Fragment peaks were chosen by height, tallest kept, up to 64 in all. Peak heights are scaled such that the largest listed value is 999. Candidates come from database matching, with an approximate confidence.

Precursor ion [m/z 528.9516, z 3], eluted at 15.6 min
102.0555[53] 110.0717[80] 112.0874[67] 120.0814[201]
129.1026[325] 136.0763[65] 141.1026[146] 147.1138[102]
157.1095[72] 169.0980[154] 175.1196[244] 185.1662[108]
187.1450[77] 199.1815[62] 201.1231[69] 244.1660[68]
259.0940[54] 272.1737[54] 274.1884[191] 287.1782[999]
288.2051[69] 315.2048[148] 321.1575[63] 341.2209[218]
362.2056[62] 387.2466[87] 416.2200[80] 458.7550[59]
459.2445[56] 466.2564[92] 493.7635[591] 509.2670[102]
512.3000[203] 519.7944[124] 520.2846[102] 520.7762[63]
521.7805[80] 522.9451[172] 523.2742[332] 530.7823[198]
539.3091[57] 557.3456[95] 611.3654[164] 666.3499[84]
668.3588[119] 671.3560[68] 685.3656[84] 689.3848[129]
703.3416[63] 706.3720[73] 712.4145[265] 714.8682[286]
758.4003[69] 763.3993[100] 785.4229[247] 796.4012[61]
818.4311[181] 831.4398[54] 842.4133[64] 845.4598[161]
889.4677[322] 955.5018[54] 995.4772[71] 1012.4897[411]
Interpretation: RPWVEQTDIRER
Probability correct: 0.99
Mass error: +10.2 ppm
Explained intensity: 32%
Bonds covered: 6 of 11
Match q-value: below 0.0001
Protein: Metallo-beta-lactamase family protein (DVU_1530, Q72BV4)
Residues: 510-521
Order not shown by the fragments: W3-V4, Q6-D8, I9-E11
Explained peaks: 287.18: y4++ | 1012.49: b8+ | 523.27: parent-NH3+++ | 714.87: y11++ | 175.12: y1+ | 522.95: parent-H2O+++ | 668.36: b5+ | 666.35: y10++ | 157.11: y1-H2O+ | 671.36: y5-NH3+ | 112.09: Imm-R-NH3 | 539.31: b4+ | 459.24: y7++ | 102.06: Imm-E

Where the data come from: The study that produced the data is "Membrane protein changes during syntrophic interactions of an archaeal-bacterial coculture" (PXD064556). Species listed for the study: Nitratidesulfovibrio vulgaris str. Hildenborough and Methanococcus maripaludis S2. Recorded for this sample: material: whole cells; medium: CCMA medium, anaerobic, 37 °C; time: stationary phase. The proteins had been digested by trypsin. Mass spectrometer Orbitrap Exploris 480, fragmentation HCD.